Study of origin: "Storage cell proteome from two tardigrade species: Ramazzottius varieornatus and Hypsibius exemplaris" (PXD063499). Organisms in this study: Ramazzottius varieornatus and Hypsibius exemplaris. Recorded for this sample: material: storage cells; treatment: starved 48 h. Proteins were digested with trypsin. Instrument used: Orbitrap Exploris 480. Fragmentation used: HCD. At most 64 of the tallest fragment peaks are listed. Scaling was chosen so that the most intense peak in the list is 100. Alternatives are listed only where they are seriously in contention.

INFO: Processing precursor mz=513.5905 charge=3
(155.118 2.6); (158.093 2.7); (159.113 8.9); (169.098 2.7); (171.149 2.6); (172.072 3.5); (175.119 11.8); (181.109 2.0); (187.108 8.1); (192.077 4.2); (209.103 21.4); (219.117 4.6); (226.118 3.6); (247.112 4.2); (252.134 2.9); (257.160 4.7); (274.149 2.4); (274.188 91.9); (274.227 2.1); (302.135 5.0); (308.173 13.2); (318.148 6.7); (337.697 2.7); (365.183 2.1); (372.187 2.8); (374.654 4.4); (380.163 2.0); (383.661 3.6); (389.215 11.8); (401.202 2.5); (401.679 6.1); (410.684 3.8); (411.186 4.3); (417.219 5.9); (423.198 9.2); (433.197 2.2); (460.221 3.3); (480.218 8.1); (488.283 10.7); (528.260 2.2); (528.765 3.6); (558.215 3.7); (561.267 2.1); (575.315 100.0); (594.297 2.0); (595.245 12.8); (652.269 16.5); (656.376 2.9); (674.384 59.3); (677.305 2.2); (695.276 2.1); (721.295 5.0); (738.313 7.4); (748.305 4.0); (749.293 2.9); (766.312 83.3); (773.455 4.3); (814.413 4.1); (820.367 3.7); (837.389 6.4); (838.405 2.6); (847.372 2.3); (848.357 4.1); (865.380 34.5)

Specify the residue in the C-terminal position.
Arginine, symbol R.

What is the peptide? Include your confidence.
AHVDGDGNVVSVDVR (very high)

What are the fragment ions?
175.119 [y1]; 274.188 [y2]; 389.215 [y3]; 488.283 [y4]; 575.315 [y5]; 674.384 [y6]; 337.697 [y6++]; 773.455 [y7]; 209.103 [b2]; 308.173 [b3]; 423.198 [b4]; 480.218 [b5]; 595.245 [b6]; 652.269 [b7]; 766.312 [b8]; 383.661 [b8++]; 865.380 [b9]; 433.197 [b9++]; 158.093 [y1-NH3]; 257.160 [y2-NH3]; 372.187 [y3-NH3]; 656.376 [y6-H2O]; 748.305 [b8-H2O]; 374.654 [b8-H2O++]; 847.372 [b9-H2O]; 848.357 [b9-NH3]; 181.109 [a2]; 738.313 [a8]; 837.389 [a9]; 159.113 [int(VS-CO)]; 169.098 [int(VS-H2O)]; 172.072 [int(GN)]; 187.108 [int(VS)]; 302.135 [int(SVD)]; 401.202 [int(VSVD)]

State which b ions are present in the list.
b2, b3, b4, b5, b6, b7, b8 and b9.

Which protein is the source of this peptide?
Uncharacterized protein (RvY_16235, A0A1D1VYP2, Ramazzottius varieornatus), residues 53 to 67.

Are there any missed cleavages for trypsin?
Zero missed sites.

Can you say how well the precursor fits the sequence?
The error is +0.8 ppm, given a calculated m/z of 513.5901.